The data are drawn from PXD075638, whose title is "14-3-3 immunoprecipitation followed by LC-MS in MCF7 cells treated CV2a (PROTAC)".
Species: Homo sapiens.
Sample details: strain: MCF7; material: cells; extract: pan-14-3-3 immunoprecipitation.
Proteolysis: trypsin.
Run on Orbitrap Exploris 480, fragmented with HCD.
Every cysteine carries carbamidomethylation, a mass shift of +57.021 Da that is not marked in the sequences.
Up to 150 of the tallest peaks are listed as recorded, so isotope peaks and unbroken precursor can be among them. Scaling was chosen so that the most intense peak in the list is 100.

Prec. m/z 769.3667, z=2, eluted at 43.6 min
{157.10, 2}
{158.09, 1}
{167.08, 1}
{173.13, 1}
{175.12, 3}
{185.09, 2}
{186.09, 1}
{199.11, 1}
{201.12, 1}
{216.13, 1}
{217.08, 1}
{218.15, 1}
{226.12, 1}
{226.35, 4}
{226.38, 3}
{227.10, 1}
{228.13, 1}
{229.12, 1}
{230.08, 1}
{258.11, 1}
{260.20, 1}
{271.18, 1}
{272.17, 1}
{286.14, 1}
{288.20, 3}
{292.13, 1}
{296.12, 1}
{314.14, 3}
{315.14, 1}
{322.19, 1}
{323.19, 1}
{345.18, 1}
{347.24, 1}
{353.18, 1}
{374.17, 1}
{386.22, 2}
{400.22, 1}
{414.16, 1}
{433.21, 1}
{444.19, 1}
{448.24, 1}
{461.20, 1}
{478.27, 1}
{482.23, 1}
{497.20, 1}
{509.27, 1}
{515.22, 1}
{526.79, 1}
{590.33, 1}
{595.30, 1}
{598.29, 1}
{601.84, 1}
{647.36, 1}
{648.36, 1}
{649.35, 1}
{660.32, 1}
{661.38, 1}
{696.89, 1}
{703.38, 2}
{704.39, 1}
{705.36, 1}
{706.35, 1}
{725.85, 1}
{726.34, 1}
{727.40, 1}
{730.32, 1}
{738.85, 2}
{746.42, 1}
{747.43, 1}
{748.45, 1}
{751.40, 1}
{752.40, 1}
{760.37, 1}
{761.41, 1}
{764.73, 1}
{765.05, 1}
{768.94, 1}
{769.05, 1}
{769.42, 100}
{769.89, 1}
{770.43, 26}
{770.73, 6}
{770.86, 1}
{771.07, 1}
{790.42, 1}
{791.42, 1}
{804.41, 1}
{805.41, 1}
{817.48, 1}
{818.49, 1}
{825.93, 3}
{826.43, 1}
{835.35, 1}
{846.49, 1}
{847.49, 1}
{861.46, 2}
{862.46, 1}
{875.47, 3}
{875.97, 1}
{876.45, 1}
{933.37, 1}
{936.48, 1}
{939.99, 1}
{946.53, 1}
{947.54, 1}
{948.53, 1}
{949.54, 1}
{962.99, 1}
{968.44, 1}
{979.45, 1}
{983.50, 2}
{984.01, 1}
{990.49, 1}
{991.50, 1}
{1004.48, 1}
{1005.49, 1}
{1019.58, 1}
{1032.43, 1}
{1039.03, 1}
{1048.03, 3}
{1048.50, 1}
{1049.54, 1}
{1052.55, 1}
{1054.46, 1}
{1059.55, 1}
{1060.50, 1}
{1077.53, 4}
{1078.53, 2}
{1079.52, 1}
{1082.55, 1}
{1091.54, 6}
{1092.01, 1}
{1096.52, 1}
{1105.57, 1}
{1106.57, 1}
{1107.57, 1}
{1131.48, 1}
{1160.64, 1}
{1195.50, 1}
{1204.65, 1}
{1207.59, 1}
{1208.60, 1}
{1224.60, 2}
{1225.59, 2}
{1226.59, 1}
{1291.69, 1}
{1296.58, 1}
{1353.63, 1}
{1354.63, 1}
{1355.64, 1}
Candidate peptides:
#1 SPEFSEASPQMSLK	firm, 99%
Mods: none
Elemental formula: C66H104N16O24S
Share of listed intensity explained: 15%
Neutral mass: 1536.719 Da
Order not shown by the fragments: P9-Q10, L13-K14
Explained peaks: 1077.53 [y10]; 314.14 [b3]; 1224.60 [y11]; 185.09 [b2]; 703.38 [y6]; 861.46 [y8]; 157.10 [a2]; 1078.53 [y10 isotope]; 1225.59 [y11 isotope]; 790.42 [y7]; 990.49 [y9]; 1353.63 [y12]; 461.20 [b4]; 296.12 [b3-H2O]; 704.39 [y6 isotope]; 791.42 [y7 isotope]; 862.46 [y8 isotope]; 1207.59 [y11-NH3]; 991.50 [y9 isotope]; 1079.52 [y10 2nd isotope]; 1354.63 [y12 isotope]; 725.85 [y13^2]; 478.27 [y4]; 347.24 [y3]; 286.14 [a3]; 760.37 [prec-H2O^2]; 1226.59 [y11 2nd isotope]; 374.17 [PEF internal]; 1060.50 [y10-NH3]; 444.19 [SPQM internal]; 835.35 [b8]; 315.14 [b3 isotope]; 260.20 [y2]; 167.08 [b2-H2O]; 186.09 [b2 isotope]; 1355.64 [y12 2nd isotope]; 1208.60 [y11-NH3 isotope]; 730.32 [b7-H2O]